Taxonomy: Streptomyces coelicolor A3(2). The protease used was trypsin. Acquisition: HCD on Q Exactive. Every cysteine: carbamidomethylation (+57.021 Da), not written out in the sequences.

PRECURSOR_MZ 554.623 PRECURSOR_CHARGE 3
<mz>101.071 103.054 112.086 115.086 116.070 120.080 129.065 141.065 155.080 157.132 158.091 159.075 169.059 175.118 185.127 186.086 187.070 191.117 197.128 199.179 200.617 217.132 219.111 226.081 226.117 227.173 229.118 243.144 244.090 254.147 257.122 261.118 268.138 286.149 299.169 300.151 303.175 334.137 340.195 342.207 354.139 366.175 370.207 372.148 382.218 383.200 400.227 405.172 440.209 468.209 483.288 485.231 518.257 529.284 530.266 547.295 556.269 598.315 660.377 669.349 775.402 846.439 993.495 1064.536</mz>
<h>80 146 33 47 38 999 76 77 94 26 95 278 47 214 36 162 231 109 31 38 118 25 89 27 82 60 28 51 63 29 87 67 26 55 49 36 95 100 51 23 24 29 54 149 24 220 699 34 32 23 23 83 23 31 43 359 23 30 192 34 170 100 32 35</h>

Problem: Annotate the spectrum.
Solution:
175.12 y1 +R
303.18 y3 +GA
400.23 y4 +P
200.62 y4^2+
547.30 y5 +F
660.38 y6 +I
775.40 y7 +D
846.44 y8 +A
1064.54 y10 +AF
187.07 b2 +DA
244.09 b3 +G
372.15 b4 +Q
485.23 b5 +I
598.32 b6 +L
669.35 b7 +A
158.09 y1-NH3
286.15 y3-NH3
382.22 y4-H2O
383.20 y4-NH3
530.27 y5-NH3
169.06 b2-H2O
226.08 b3-H2O
354.14 b4-H2O
468.21 b5-NH3
159.08 a2
129.07 int(AG)
155.08 int(PG)
157.13 int(LA-CO)
185.13 int(LA)
186.09 int(GQ)
191.12 int(AF-CO)
199.18 int(IL-CO)
219.11 int(AF)
226.12 int(PGA)
227.17 int(IL)
229.12 int(DI)
257.12 int(AGQ)
299.17 int(GQI)
300.15 int(ADI)
334.14 int(FAD)
370.21 int(AGQI)
405.17 int(AFAD)
101.07 Q immonium
112.09 R-NH3 immonium
120.08 F immonium

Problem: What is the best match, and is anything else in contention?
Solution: DAGQILAFADIFPGAR (prob. 0.99)

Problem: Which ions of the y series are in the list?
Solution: y1, y3, y4, y5, y6, y7, y8 and y10.

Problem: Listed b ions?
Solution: b2, b3, b4, b5, b6 and b7.

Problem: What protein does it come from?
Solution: tRNA (adenine(58)-N(1))-methyltransferase TrmI (SCO1651, Q9RJ57), residues 94 to 109.